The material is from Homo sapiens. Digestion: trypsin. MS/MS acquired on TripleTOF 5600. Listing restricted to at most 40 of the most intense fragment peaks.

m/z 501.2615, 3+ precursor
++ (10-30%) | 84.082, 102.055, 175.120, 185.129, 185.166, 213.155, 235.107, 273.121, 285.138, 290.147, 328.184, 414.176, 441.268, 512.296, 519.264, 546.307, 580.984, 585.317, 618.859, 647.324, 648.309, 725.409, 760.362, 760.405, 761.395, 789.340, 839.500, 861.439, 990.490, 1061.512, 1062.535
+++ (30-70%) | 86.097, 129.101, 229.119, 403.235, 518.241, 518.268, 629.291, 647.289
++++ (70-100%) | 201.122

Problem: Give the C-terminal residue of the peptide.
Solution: R = arginine.

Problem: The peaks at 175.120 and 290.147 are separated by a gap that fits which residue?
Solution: Measured gap 115.027 versus residue mass 115.027: a match to aspartate (D).

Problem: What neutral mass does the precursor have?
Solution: 1500.763 Da, from (m/z − 1.00728) × 3.

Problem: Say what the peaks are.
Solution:
175.12 y1
290.15 y2
403.24 y3
647.29 y5
861.44 y7
990.49 y8
1061.51 y9
229.12 b2
328.18 b3
441.27 b4
273.12 y2-NH3
629.29 y5-H2O
201.12 a2
185.13 int. IA
86.10 immonium L/I
102.06 immonium E

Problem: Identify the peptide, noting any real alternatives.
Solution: DIVIAETLEDLDR
Confidence in the match: 99%

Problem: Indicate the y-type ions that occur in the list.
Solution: y1, y2, y3, y5, y7, y8 and y9.

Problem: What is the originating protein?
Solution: Reticulocalbin-3 (RCN3, Q96D15), residues 202 to 214.

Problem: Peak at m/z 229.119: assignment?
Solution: The ion at m/z 229.119 is b2, corresponding to the first 2 residues (DI), charge 1+.